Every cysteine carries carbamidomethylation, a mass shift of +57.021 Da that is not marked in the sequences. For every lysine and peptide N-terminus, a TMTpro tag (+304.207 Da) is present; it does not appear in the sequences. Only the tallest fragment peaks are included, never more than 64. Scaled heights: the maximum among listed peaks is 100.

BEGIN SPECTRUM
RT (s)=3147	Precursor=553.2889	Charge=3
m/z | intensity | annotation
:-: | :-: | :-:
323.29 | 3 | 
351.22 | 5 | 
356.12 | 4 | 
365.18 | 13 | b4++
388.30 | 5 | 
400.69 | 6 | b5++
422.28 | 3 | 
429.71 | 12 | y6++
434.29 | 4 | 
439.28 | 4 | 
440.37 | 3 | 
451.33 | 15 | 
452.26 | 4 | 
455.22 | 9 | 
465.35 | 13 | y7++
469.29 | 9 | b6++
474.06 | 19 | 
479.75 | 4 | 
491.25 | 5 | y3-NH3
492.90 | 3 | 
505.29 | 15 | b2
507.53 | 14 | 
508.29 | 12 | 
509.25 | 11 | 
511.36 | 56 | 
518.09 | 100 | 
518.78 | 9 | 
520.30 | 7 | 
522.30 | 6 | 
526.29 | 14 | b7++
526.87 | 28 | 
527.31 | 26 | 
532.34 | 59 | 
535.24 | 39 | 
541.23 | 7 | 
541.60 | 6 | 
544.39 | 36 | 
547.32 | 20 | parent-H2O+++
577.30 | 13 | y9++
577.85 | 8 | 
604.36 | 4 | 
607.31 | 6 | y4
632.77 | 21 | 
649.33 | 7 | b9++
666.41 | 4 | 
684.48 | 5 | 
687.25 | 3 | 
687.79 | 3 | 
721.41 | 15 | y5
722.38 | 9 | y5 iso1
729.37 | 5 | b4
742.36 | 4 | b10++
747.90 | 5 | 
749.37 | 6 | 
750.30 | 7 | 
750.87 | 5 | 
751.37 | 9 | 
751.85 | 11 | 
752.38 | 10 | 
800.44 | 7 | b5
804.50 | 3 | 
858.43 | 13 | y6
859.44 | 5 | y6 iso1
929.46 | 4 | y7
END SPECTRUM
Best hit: AESHAHNVFWR
ID confidence: 0.99
Modifications: only the fixed ones; Elemental formula: C69[13C]7H109N21[15N]2O19; Calculated monoisotopic mass: 1656.8446 Da; Share of listed intensity explained: 25%; Bond coverage: 7 of 10; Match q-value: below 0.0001; From protein: Amine oxidase (KY5_6313, A0A291QHY4); Position in protein: 246-256; Protein's organism: Streptomyces formicae

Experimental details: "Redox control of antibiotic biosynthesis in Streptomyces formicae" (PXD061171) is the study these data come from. The sample originates from Streptomyces formicae. Protease: trypsin. Which instrument and fragmentation? Orbitrap Eclipse and CID. Fragment masses are of low resolution, good to about 0.5 m/z.